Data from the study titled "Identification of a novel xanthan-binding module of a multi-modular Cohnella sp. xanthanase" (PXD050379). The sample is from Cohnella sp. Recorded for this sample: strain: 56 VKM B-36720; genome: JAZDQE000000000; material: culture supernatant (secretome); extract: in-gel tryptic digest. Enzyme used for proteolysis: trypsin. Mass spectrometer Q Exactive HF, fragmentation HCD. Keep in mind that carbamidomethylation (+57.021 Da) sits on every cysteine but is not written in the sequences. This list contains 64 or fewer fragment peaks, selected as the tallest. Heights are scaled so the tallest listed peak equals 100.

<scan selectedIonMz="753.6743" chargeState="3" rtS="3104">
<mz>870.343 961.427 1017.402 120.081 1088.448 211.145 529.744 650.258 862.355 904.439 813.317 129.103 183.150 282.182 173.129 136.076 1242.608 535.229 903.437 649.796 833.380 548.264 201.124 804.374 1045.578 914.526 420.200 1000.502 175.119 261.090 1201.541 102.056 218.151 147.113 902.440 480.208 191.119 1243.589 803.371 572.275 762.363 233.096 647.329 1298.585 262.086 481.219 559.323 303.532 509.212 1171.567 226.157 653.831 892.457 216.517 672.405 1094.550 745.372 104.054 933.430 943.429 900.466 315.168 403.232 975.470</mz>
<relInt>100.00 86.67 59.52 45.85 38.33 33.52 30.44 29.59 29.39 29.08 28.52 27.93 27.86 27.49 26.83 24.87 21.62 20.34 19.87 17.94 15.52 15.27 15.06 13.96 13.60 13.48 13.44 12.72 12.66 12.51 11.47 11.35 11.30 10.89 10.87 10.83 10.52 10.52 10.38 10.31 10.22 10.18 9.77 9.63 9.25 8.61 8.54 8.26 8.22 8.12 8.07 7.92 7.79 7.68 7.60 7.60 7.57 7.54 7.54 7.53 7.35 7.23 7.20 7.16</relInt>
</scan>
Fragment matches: 175.12 (y1 +R); 420.20 (y3 +NM); 535.23 (y4 +D); 650.26 (y5 +D); 813.32 (y6 +Y); 870.34 (y7 +G); 1017.40 (y8 +F); 509.21 (y8(2+)); 1088.45 (y9 +A); 1201.54 (y10 +L); 1298.59 (y11 +P); 649.80 (y11(2+)); 226.16 (b2 +KP); 862.36 (b8); 961.43 (b9 +V); 481.22 (b9(2+)); 529.74 (b10(2+) +P); 1171.57 (b11 +L); 1242.61 (b12 +A); 943.43 (b9-18); 933.43 (a9); 183.15 (int. PL-28); 211.15 (int. PL); 282.18 (int. PLA); 102.06 (immonium E); 104.05 (immonium M); 120.08 (immonium F); 136.08 (immonium Y)
Ranking:
#1 KPGGDYEDVPLAFGYDDNMR, probability 99%
Mass error: +2.7 ppm
Bond coverage: 12 of 19
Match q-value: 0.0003
Residues whose order the peaks leave open: K1-P2, G3-D8, N18-M19